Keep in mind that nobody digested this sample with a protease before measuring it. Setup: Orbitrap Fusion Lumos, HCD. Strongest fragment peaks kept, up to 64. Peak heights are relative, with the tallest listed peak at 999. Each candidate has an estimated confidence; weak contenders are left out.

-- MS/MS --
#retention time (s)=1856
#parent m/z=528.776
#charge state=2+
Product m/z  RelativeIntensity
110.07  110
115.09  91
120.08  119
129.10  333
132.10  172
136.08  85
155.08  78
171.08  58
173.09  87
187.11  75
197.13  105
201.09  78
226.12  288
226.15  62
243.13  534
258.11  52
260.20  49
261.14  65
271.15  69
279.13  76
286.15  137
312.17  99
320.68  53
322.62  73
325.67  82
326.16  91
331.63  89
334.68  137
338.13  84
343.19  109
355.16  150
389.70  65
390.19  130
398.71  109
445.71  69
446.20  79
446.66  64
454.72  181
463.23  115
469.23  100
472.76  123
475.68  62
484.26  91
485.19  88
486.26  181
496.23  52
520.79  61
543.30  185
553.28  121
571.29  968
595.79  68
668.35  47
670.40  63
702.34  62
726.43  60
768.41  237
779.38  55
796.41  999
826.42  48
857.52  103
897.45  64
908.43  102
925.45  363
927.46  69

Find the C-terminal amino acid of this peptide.
Residue: leucine or isoleucine (L/I).

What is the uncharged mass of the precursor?
M = (m/z − 1.00728) × 2 = 1055.537 Da.

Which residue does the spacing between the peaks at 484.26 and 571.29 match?
The separation is 87.03, consistent with serine (S) at residue mass 87.03.

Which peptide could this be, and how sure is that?
VRNNSPQEL
Reliability: 99%
Other possibilities: none close

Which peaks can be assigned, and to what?
132.10  y1
261.14  y2
486.26  y4
484.26  b4
571.29  b5
286.15  b5++
668.35  b6
334.68  b6++
796.41  b7
398.71  b7++
925.45  b8
463.23  b8++
243.13  y2-H2O
469.23  y4-NH3
553.28  b5-H2O
325.67  b6-H2O++
326.16  b6-NH3++
779.38  b7-NH3
389.70  b7-H2O++
390.19  b7-NH3++
908.43  b8-NH3
454.72  b8-NH3++
543.30  a5
768.41  a7
897.45  a8
226.12  internal-PQ
258.11  internal-QE
271.15  internal-RN
355.16  internal-PQE

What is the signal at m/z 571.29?
At m/z 571.29 the ion is b5, which denotes the first 5 residues (VRNNS), charge 1+.

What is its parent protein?
Leucine-rich colipase-like protein 1 (LRCOL1, A6NCL2), residues 95 to 103.

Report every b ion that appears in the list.
b4, b5, b6, b7 and b8.

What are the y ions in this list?
y1, y2 and y4.